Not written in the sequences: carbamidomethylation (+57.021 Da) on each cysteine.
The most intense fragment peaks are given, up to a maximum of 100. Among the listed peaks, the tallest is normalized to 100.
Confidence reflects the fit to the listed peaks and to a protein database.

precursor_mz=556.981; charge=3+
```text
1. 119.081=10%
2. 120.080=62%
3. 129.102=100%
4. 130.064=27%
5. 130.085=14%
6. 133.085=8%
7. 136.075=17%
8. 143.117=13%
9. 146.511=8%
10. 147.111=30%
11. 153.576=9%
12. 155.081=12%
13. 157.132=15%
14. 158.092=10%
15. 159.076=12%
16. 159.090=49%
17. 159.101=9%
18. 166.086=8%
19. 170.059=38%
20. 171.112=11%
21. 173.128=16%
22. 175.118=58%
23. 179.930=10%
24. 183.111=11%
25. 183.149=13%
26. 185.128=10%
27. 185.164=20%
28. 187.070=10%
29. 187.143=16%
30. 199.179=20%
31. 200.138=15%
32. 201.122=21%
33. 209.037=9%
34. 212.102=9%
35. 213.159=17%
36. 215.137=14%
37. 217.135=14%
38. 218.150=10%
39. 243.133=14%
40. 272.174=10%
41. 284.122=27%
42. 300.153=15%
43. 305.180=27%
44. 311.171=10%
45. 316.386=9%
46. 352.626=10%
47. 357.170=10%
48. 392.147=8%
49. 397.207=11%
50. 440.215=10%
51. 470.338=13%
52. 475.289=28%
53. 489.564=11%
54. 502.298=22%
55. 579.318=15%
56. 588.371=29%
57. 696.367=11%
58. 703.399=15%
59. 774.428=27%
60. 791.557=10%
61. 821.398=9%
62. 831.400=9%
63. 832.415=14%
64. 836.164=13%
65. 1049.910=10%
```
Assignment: AKPGEIWLADLGLSAK 0.99
Mods: none; Monoisotopic mass: 1667.9247 Da; Bonds covered: 8 of 15; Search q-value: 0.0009; Protein: Type II toxin-antitoxin system PemK/MazF family toxin (NITMOv2_2691, A0A0K2GER0); Protein positions: 3-18
Peak labels:
129.102	y_1-H2O+
130.085	y_1-NH3+
147.111	y_1+
159.090	imm(W)
183.111	b_2-NH3+
200.138	b_2+
201.122	y_2-NH3+
218.150	y_2+
284.122	internal PGE
300.153	internal GEI
305.180	y_3+
397.207	internal PGEI
475.289	y_5+
579.318	b_6-NH3+
588.371	y_6+
696.367	internal PGEIWL
703.399	y_7+
774.428	y_8+

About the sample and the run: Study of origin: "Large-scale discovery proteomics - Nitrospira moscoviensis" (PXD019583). Taxonomy: Nitrospira moscoviensis. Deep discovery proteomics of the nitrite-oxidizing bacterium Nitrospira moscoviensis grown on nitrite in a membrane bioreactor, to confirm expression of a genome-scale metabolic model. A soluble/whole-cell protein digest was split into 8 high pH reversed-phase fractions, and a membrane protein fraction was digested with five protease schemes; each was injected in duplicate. Sample conditions: run type: fraction series; strain: M-1; genome: NZ_CP011801.1; material: cells; medium: NOB mineral salts medium with nitrite; setting: membrane bioreactor, steady state; extract: soluble protein fraction, high pH reversed-phase fractionated; fraction: high pH fraction 6. Peptides were generated by digestion with trypsin. Source instrument: Q Exactive.